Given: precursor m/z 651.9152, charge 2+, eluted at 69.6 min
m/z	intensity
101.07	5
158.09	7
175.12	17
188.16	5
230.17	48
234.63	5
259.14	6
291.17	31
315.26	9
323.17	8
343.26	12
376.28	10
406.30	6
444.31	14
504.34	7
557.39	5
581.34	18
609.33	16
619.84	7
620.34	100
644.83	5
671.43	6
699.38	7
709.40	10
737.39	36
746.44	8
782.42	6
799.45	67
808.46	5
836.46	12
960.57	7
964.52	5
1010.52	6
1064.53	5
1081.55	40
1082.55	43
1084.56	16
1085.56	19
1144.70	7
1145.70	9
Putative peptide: [+229.1629]-LTINQQK[+229.1629]
ID confidence: 0.80
Precursor neutral mass: 1301.816 Da
Peaks accounted for: 101.07 = immonium Q, 230.17 = whole tag, 315.26 = a1, 343.26 = b1, 376.28 = y1, 444.31 = b2, 504.34 = y2, 557.39 = b3, 671.43 = b4, 746.44 = y4, 960.57 = y6

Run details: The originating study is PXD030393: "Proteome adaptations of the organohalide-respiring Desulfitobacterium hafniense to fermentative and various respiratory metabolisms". Source species: Desulfitobacterium hafniense DCB-2. Digestion was done with trypsin. Acquisition details: instrument Orbitrap Fusion Lumos, fragmentation HCD.